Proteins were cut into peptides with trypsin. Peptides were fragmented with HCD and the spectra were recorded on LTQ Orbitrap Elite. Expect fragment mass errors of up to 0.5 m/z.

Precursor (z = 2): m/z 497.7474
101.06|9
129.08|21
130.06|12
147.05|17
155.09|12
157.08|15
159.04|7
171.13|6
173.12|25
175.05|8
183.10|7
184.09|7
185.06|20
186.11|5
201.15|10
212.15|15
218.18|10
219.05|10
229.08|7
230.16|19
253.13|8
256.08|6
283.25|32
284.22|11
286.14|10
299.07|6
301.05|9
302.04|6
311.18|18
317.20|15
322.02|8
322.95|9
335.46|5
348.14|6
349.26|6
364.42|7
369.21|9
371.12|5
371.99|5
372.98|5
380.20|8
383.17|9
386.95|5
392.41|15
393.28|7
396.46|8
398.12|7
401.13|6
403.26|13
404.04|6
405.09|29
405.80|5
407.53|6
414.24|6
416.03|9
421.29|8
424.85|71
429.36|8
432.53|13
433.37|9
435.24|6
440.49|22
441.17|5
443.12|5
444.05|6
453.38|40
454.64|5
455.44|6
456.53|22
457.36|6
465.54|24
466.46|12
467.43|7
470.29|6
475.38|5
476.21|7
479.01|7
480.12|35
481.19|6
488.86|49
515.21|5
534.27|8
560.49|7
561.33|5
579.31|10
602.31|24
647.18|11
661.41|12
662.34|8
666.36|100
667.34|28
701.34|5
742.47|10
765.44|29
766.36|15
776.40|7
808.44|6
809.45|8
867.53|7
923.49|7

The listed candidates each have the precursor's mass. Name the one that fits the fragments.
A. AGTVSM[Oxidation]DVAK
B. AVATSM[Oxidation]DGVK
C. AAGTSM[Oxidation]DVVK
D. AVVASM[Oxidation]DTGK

A - AGTVSM[Oxidation]DVAK.

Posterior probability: 99%
Labelled peaks: y1 147.05, y2 218.18, y3 317.20, y5 579.31, y6 666.36, y7 765.44, y9 923.49, b2 129.08, b3 230.16, y2-NH3 201.15, y4-H2O 414.24, y8-H2O++ 424.85, y9-H2O++ 453.38, b3-H2O 212.15, b4-H2O 311.18, a2 101.06, prec-H2O++ 488.86, y6 isotope 667.34, y7 isotope 766.36